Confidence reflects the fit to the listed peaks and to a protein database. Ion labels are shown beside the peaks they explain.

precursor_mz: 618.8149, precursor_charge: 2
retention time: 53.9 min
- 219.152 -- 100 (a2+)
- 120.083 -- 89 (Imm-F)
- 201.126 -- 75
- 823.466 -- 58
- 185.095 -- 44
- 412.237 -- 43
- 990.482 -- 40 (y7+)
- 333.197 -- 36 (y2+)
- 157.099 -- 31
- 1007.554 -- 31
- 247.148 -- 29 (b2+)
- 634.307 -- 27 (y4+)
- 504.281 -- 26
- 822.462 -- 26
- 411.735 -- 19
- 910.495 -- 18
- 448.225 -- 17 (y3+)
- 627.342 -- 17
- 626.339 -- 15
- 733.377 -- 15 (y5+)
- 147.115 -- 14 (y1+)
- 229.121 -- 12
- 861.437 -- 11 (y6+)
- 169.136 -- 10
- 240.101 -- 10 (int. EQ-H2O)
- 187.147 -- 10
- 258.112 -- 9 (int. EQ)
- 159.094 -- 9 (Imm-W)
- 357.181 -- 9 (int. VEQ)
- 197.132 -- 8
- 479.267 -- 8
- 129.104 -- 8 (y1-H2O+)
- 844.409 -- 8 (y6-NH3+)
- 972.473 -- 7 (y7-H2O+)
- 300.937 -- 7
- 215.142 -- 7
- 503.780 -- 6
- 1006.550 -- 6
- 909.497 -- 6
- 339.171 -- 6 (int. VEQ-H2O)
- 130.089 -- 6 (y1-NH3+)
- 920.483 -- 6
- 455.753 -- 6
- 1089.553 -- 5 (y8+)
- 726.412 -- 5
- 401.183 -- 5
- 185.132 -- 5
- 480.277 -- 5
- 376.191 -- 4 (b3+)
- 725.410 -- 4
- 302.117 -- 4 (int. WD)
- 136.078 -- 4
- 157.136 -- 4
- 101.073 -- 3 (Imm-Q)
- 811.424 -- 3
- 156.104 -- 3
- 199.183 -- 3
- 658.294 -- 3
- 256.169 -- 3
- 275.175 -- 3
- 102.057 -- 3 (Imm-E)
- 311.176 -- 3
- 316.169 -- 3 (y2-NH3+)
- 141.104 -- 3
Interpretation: FVEQVWDWK
Match probability: 99%
Chemical formula: C61H81N13O15
Calculated mass: 1235.5975 Da
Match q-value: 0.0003
Neutral mass: 1235.615 Da
Stretches of unproven order: none
Another precursor seems to contribute: DIPSPVFGFQK (2+, m/z 617.84): b2+ 229.12, y2+ 275.18, y4+ 479.27, y5+ 626.34, y6+ 725.41, y7+ 822.46, y8+ 909.50, y9+ 1006.55

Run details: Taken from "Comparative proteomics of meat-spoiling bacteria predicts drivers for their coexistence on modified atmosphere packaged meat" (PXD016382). Sample conditions: material: bacterial cells; medium: meat simulation medium; time: exponential growth phase. Protease used: trypsin. Instrument: Q Exactive HF-X (fragmentation by HCD).